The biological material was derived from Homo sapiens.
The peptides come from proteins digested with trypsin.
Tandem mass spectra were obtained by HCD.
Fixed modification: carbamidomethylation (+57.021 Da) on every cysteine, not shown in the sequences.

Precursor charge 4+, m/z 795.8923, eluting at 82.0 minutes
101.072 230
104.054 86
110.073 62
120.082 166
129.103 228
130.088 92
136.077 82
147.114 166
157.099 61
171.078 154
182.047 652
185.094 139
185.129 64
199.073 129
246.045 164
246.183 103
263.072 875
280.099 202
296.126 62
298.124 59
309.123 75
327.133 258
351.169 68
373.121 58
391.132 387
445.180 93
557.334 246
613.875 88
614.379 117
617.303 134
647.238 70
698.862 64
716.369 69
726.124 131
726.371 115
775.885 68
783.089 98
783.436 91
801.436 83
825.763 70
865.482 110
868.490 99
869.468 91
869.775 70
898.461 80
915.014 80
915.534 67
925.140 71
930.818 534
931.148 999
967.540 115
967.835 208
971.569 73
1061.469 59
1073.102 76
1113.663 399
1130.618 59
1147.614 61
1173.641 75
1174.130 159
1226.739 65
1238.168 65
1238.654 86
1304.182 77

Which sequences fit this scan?
#1 DM[Oxidation]QPSMESDMALVKDMELPTEKEVALVK (prob. 0.99)

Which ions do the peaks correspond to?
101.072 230 imm. Q
104.054 86 imm. M
110.073 62 unknown
120.082 166 unknown
129.103 228 y1-H2O
130.088 92 y1-NH3
136.077 82 unknown
147.114 166 y1
157.099 61 unknown
171.078 154 unknown
182.047 652 unknown
185.094 139 unknown
185.129 64 unknown
199.073 129 b2-CH4SO
246.045 164 unknown
246.183 103 y2
263.072 875 b2
280.099 202 unknown
296.126 62 unknown
298.124 59 unknown
309.123 75 unknown
327.133 258 b3-CH4SO
351.169 68 unknown
373.121 58 b3-H2O
391.132 387 b3
445.180 93 PSME internal
557.334 246 y10²⁺
613.875 88 y11²⁺
614.379 117 y11²⁺ M+1
617.303 134 unknown
647.238 70 PSMESD internal
698.862 64 unknown
716.369 69 unknown
726.124 131 unknown
726.371 115 unknown
775.885 68 unknown
783.089 98 unknown
783.436 91 unknown
801.436 83 y14²⁺
825.763 70 y22³⁺
865.482 110 y15²⁺
868.490 99 unknown
869.468 91 unknown
869.775 70 unknown
898.461 80 y24³⁺
915.014 80 y16²⁺
915.534 67 unknown
925.140 71 unknown
930.818 534 y25³⁺
931.148 999 y25³⁺ M+1
967.540 115 unknown
967.835 208 unknown
971.569 73 y17²⁺
1061.469 59 unknown
1073.102 76 unknown
1113.663 399 y10
1130.618 59 unknown
1147.614 61 unknown
1173.641 75 y21²⁺
1174.130 159 unknown
1226.739 65 y11
1238.168 65 y22²⁺
1238.654 86 unknown
1304.182 77 unknown

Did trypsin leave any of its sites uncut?
The chain stayed uncut after K14 and K22, which makes 2.

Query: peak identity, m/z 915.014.
The peak at m/z 915.014 comes from y16²⁺, that is, the last 16 residues (VKDMELPTEKEVALVK), charge 2+.